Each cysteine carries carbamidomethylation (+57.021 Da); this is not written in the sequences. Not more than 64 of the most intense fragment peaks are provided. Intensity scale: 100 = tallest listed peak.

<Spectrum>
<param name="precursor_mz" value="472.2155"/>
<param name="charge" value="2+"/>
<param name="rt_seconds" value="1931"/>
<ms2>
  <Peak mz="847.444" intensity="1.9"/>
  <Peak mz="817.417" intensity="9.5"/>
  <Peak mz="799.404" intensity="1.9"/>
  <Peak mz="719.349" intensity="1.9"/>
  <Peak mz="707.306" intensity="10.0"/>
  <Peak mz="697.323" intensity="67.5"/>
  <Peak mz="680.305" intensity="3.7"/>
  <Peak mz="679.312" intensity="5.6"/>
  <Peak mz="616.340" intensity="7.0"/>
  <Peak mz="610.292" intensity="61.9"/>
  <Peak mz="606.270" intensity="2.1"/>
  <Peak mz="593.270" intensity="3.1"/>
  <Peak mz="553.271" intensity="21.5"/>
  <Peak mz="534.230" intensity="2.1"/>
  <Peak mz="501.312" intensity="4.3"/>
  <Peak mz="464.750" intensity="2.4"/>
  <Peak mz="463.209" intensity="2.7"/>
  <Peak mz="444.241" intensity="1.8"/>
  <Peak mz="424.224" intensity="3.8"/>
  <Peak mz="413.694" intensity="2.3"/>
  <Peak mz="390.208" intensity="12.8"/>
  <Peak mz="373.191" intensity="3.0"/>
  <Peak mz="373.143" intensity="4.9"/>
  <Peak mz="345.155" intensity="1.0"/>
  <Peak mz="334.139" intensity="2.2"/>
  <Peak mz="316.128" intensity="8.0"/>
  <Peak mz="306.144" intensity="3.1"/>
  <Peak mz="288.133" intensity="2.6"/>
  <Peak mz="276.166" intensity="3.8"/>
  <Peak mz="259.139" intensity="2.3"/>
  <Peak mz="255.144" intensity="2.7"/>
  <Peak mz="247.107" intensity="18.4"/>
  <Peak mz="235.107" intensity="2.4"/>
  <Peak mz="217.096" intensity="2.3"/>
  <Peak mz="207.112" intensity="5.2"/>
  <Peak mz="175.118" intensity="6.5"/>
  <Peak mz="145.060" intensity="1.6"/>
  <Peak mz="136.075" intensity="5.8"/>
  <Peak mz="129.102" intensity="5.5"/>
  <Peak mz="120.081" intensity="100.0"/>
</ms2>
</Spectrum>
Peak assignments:
120.081  immonium F
697.323  y6
610.292  y5
553.271  y4
247.107  b2
390.208  y3
316.128  b3-18
175.118  y1
136.075  immonium Y
679.312  y6-18
207.112  internal-FS-28
276.166  y2
593.270  y5-17
306.144  a3
463.209  p-18^2
235.107  internal-FS
217.096  internal-FS-18
413.694  y7-18^2
259.139  y2-17
334.139  b3
145.060  internal-SG
Rank 1: (ac)-GFSGYNTR (secure, 99%)
Modifications: acetylation on the N-terminus
Calculated monoisotopic mass: 942.4195 Da
Intensity explained: 82%
Bond coverage: 6 of 7
Protein match: Isoamyl acetate-hydrolyzing esterase 1 homolog (IAH1, Q2TAA2)
Organism: Homo sapiens
Residues the ladder does not order: G1-F2

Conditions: The sample under study is from Homo sapiens. For digestion, trypsin was used. Precursors were fragmented using HCD.